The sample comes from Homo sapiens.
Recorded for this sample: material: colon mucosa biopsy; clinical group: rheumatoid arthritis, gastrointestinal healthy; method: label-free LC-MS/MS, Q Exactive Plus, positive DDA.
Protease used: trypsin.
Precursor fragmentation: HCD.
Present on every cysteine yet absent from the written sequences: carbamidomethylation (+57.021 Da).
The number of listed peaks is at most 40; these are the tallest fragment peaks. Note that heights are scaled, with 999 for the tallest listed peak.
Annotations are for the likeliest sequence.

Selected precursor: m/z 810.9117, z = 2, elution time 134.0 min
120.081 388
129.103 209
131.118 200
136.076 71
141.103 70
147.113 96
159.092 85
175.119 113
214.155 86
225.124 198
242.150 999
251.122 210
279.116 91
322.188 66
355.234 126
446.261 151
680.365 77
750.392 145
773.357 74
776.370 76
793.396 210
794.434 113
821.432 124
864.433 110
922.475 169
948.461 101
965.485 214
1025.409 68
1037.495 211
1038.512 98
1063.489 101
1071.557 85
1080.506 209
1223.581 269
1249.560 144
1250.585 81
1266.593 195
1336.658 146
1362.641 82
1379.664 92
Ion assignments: 175.119 (y1) | 322.188 (y2) | 793.396 (y6) | 864.433 (y7) | 965.485 (y8) | 1080.506 (y9) | 1266.593 (y10) | 1379.664 (y11) | 242.150 (b2) | 355.234 (b3) | 776.370 (y6-NH3) | 948.461 (y8-NH3) | 1063.489 (y9-NH3) | 1249.560 (y10-NH3) | 1362.641 (y11-NH3) | 225.124 (b2-NH3) | 214.155 (a2) | 120.081 (imm F) | 159.092 (imm W)
Rank 1: LQIWDTAGQ(+0.98)ERFR
Confidence: likely
Alternatives: LQLWDTAGQ(+0.98)ERFR [long shot]; IQLWDTAGQ(+0.98)ERFR [long shot]
Measured neutral mass: 1619.809 Da